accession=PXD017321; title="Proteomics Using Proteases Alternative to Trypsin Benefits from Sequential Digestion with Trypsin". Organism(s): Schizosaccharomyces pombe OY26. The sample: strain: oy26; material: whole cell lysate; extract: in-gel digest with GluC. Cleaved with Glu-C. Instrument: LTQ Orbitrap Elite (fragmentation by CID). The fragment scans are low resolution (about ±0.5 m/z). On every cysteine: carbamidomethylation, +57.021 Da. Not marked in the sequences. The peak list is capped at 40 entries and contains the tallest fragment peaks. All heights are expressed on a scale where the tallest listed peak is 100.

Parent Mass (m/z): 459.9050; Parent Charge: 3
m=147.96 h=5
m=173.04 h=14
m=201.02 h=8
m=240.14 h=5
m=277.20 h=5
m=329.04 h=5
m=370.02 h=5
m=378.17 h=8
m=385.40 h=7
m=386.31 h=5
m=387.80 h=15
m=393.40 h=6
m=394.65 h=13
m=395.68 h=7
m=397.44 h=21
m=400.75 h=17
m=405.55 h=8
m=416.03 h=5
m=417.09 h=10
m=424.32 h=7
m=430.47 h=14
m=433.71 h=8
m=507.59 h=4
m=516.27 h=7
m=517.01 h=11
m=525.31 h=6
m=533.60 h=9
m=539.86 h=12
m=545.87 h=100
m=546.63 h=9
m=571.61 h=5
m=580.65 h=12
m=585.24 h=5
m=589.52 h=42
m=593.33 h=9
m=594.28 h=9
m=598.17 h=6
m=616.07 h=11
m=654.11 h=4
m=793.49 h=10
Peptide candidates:
  AEKQKPSGKFEE, probability 0.99
Modifications: none; Precursor mass error: -0.3 ppm; Backbone bonds with an ion: 8 of 11; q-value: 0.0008; Order taken from the database: Q4-K5, P6-S7, G8-K9
Matched peaks: 147.96 y1; 277.20 y2; 424.32 y3; 793.49 y7; 397.44 y7^2; 525.31 y9^2; 589.52 y10^2; 393.40 y10^3; 654.11 y11^2; 201.02 b2; 585.24 b5; 385.40 b7^2; 616.07 b11^2; 173.04 a2